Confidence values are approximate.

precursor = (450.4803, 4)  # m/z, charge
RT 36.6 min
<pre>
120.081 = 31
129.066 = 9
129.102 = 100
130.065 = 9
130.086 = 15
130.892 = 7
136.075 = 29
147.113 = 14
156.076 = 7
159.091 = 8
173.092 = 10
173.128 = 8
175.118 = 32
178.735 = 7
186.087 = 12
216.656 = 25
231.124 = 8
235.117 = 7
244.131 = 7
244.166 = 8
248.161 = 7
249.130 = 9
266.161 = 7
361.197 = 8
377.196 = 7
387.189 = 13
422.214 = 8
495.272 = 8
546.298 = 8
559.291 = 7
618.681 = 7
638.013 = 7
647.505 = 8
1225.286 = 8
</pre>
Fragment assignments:
ion	m/z
y1 +R	175.118
y8++	495.272
b2 +KH	266.161
Top candidate: KHAEESGASVTRELER - very likely, 90%
Modifications: none
Chemical formula: C73H123N25O28
Calculated monoisotopic mass: 1797.8969 Da
Matched intensity: 10%
Cleavages seen: 3 of 15
Measured neutral mass: 1797.892 Da

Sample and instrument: Sample details: material: conidial surface peptides (trypsin shaving); medium: potato dextrose agar. Digest: trypsin. For these measurements the instrument was Q Exactive HF.